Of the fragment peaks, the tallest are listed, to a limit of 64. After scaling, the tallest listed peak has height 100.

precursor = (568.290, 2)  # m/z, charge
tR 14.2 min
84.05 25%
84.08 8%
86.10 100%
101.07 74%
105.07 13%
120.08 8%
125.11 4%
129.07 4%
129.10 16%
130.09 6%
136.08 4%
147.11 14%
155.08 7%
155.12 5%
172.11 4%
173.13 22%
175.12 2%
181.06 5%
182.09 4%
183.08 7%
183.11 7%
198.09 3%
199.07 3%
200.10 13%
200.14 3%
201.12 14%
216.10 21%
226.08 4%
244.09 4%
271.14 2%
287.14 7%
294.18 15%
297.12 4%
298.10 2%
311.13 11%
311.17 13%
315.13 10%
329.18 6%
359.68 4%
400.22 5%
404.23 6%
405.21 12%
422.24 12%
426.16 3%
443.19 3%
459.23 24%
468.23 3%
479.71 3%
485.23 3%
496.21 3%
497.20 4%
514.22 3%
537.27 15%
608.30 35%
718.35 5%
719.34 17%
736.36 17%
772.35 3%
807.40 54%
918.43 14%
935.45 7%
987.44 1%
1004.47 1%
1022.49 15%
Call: LSQAQADQFK [almost certain, 99%]
PTMs: none
Elemental formula: C49H78N14O17
Calculated mass: 1134.5669 Da
Share of listed intensity explained: 86%
Bond coverage: 9 of 9
Protein match: Uncharacterized protein (MXAN_4368, Q1D482)
Location: 72-81
Species: Myxococcus xanthus
Observed mass: 1134.565 Da
Residues whose order the peaks leave open: none
Marked peaks:
m/z 147.11: y1
m/z 294.18: y2
m/z 422.24: y3
m/z 537.27: y4
m/z 608.30: y5
m/z 736.36: y6
m/z 807.40: y7
m/z 935.45: y8
m/z 468.23: y8²⁺
m/z 1022.49: y9
m/z 201.12: b2
m/z 329.18: b3
m/z 400.22: b4
m/z 129.10: y1-H2O
m/z 130.09: y1-NH3
m/z 404.23: y3-H2O
m/z 405.21: y3-NH3
m/z 718.35: y6-H2O
m/z 719.34: y6-NH3
m/z 359.68: y6-H2O²⁺
m/z 918.43: y8-NH3
m/z 459.23: y8-H2O²⁺
m/z 1004.47: y9-H2O
m/z 183.11: b2-H2O
m/z 311.17: b3-H2O
m/z 173.13: a2
m/z 172.11: internal-QA-CO
m/z 198.09: internal-SQ-H2O
m/z 200.10: internal-QA
m/z 216.10: internal-SQ
m/z 244.09: internal-DQ
m/z 271.14: internal-AQA
m/z 287.14: internal-SQA
m/z 315.13: internal-QAD
m/z 443.19: internal-QADQ
m/z 84.05: imm(Q-NH3)
m/z 84.08: imm(K-NH3)
m/z 86.10: imm(L/I)
m/z 101.07: imm(Q)
m/z 120.08: imm(F)

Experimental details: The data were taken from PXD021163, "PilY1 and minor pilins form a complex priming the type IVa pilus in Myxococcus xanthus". Sample: Myxococcus xanthus DK 1622. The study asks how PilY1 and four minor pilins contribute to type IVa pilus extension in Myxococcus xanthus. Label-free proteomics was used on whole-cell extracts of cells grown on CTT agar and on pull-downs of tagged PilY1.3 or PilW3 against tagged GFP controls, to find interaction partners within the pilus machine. Recorded for this sample: strain: DK1622 derivative. enzyme=trypsin. Instrument of acquisition: Q Exactive.